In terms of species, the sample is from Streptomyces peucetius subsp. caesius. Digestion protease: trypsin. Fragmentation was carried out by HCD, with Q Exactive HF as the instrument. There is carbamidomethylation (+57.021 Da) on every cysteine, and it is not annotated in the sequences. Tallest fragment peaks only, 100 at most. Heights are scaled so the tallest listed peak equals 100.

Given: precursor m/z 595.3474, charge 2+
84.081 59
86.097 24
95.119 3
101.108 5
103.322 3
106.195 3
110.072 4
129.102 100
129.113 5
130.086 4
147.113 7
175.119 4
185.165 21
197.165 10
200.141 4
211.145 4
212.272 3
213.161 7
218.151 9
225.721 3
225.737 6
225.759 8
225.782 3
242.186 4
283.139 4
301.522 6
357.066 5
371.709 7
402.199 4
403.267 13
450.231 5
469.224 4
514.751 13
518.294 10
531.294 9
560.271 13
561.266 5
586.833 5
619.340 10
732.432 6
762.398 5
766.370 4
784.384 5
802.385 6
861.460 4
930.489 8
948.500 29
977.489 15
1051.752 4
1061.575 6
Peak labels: 84.081 is Imm-K-17 | 86.097 is Imm-L/I | 101.108 is a1 | 129.102 is y1-18 | 130.086 is y1-17 | 147.113 is y1 | 200.141 is y2-18 | 218.151 is y2 | 242.186 is b2 | 402.199 is TN(deam)GK internal | 403.267 is y4 | 518.294 is y5 | 531.294 is y10^2 | 586.833 is parent-17^2 | 619.340 is y6 | 732.432 is y7 | 861.460 is y8 | 930.489 is y9-18 | 948.500 is y9 | 1061.575 is y10
Match: KISELTN(deam)GKAK (firm, 99%)
Modifications: deamidation on N7; Formula: C51H92N14O18; Precursor mass error: +7.4 ppm; Matched intensity: 63%; Bonds covered: 9 of 10; Neutral mass: 1188.680 Da; Residues whose order the peaks leave open: G8-K9